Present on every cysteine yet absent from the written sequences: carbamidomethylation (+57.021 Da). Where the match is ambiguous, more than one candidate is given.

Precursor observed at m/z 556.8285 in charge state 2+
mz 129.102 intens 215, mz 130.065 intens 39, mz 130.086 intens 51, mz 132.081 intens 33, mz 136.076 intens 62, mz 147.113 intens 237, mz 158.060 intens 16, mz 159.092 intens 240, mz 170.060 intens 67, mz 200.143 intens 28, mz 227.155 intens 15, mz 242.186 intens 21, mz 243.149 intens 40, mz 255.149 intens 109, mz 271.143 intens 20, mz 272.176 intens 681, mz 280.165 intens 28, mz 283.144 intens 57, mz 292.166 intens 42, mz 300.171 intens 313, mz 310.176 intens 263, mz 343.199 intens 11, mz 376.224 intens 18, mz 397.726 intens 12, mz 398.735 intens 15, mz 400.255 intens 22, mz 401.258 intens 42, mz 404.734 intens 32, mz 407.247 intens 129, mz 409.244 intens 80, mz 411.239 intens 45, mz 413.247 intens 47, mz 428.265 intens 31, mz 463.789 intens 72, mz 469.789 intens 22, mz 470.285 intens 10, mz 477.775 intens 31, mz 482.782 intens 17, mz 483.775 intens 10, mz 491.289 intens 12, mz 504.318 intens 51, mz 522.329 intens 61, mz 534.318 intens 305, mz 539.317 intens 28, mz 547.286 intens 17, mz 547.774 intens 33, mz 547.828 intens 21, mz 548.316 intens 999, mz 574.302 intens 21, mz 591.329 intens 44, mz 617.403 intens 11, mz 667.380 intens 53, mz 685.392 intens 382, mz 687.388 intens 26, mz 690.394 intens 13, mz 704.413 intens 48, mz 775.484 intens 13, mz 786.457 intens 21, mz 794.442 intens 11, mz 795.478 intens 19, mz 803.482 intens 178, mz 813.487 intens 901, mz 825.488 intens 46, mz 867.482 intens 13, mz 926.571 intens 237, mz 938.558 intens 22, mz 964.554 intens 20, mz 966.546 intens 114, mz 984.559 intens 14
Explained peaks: 129.102 y1-H2O; 130.086 y1-NH3; 136.076 imm. Y; 147.113 y1; 159.092 imm. W; 242.186 internal LK; 272.176 a2; 292.166 y2-H2O; 300.171 b2; 310.176 y2; 343.199 y5++; 376.224 internal YIV; 398.735 y6-NH3++; 407.247 y6++; 409.244 y3; 411.239 b3-NH3; 428.265 b3; 463.789 y7++; 483.775 b7++; 504.318 y4-H2O; 522.329 y4; 547.828 parent-H2O++; 548.316 parent-NH3++; 574.302 b4-NH3; 591.329 b4; 685.392 y5; 687.388 b5-NH3; 704.413 b5; 775.484 a6; 786.457 b6-NH3; 803.482 b6; 813.487 y6; 926.571 y7; 966.546 b7
Top candidate: WLKYIVYK
Estimated probability: 99%
Also possible: none in contention
Chemical formula: C58H85N11O11; Calculated monoisotopic mass: 1111.6430 Da; Neutral mass: 1111.642 Da; Order not shown by the fragments: none

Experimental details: Sample conditions: run type: standard. Precursor fragmentation: HCD. The peptides are synthetic standards.